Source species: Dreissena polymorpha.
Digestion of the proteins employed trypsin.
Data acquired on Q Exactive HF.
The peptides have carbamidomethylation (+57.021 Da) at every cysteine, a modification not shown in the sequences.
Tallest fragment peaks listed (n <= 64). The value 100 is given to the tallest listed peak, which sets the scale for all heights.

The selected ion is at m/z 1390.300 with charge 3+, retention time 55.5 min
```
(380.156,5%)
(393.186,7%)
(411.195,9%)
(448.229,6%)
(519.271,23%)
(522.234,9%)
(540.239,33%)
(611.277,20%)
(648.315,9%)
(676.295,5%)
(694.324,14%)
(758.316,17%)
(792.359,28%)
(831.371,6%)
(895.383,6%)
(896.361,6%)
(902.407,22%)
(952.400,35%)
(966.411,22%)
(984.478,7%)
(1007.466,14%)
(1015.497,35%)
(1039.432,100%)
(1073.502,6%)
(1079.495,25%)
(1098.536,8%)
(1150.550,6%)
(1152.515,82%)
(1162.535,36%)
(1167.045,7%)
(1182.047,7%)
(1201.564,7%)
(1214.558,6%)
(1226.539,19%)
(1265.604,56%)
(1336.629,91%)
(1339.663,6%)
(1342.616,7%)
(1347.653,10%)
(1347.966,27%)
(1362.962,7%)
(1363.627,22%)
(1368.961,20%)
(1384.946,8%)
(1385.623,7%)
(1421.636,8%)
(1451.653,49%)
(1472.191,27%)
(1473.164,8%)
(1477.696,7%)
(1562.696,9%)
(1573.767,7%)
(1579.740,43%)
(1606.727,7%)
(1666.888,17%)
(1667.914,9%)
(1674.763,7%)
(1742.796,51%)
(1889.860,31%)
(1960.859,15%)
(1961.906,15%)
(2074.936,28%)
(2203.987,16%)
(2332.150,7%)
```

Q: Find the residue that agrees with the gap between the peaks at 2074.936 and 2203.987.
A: That is a gap of 129.051, so it matches glutamate (E) (residue mass 129.043).

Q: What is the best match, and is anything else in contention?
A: HSSVEAM(ox)HAIM(ox)PAKDAEKENAFYQDALLSCGSEACLR (near certain)

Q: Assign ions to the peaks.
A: b_4-H2O (393.186), b_4 (411.195), y_3 (448.229), y_4 (519.271), b_5-H2O (522.234), b_5 (540.239), b_6 (611.277), y_5 (648.315), b_7 (758.316), y_7 (792.359), b_8-CH4SO (831.371), b_8 (895.383), b_9-CH4SO (902.407), y_8 (952.400), b_9 (966.411), b_10-CH4SO (1015.497), y_9 (1039.432), b_10 (1079.495), y_10 (1152.515), b_11-CH4SO (1162.535), b_11 (1226.539), y_11 (1265.604), y_12 (1336.629), prec-CH4SO+++ (1368.961), y_13 (1451.653), y_26++ (1472.191), y_14-NH3 (1562.696), y_14 (1579.740), y_15 (1742.796), y_16 (1889.860), y_17 (1960.859), y_18 (2074.936), y_19 (2203.987)

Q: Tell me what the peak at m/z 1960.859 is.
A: It is y_17 at m/z 1960.859: the last 17 residues (AFYQDALLSCGSEACLR), charge 1+.